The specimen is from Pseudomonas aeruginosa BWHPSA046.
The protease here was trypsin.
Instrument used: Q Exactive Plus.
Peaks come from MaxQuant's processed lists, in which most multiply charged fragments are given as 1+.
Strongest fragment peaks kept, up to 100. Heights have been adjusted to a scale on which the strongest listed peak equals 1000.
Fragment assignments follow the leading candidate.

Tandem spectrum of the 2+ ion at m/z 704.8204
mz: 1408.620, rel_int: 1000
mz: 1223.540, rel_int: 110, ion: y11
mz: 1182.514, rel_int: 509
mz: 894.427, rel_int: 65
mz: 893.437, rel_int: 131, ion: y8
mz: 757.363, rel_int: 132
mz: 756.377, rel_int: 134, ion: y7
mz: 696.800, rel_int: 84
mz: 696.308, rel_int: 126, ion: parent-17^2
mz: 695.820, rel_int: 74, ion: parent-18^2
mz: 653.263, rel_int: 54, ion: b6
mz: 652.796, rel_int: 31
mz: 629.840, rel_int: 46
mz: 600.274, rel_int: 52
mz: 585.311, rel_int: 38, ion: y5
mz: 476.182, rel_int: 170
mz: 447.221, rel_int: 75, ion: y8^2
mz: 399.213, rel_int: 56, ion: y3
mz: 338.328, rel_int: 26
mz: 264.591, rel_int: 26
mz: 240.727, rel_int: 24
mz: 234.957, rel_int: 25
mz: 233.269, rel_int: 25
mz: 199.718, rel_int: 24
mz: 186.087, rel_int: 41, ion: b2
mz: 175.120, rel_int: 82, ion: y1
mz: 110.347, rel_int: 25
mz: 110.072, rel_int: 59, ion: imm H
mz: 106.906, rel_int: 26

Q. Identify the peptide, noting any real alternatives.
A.
1. GQDNTHGNSVSHR: high, 99%

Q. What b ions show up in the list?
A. b2 and b6.